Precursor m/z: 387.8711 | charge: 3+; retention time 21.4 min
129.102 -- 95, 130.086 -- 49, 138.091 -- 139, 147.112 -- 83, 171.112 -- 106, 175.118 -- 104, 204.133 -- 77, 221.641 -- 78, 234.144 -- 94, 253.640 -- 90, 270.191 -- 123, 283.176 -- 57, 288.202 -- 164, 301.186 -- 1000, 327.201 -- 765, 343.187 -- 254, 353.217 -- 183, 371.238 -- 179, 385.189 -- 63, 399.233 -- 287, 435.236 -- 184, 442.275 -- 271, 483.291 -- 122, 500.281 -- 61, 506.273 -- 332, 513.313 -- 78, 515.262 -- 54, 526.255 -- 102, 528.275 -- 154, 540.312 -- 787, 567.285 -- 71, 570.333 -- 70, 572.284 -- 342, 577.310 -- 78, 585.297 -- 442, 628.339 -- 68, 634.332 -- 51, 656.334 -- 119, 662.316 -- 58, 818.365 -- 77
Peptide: RIEEGAAM(ox)IR
Probability correct: 0.99
Elemental formula: C47H84N16O16S | Calculated mass: 1160.5972 Da | Share of listed intensity explained: 40% | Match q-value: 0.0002 | From protein: Pyridoxal 5'-phosphate synthase subunit PdxS (pdxS, A0A060HUX4) | Location: 163-172 | Neutral mass: 1160.591 Da
Ions assigned: 175.118 y1, 221.641 y4-CH4SO++, 253.640 y4++, 270.191 b2, 288.202 y2, 371.238 a3, 399.233 b3, 435.236 y3, 442.275 y4-CH4SO, 500.281 a4, 506.273 y4, 513.313 y5-CH4SO, 528.275 b4, 567.285 b5-H2O, 570.333 y6-CH4SO, 577.310 y5, 585.297 b5, 628.339 a6, 634.332 y6, 656.334 b6

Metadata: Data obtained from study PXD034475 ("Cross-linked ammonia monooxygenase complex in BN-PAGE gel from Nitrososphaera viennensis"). The specimen is from Nitrososphaera viennensis EN76. Recorded for this sample: strain: EN76; material: membrane protein complex (ammonia monooxygenase band); treatment: DSSO cross-linking; medium: freshwater medium with ammonium chloride and pyruvate, continuous culture; extract: DDM membrane extract, BN-PAGE band 7. Digestion of the proteins employed trypsin. The instrument was Q Exactive HF, and the fragmentation method was HCD.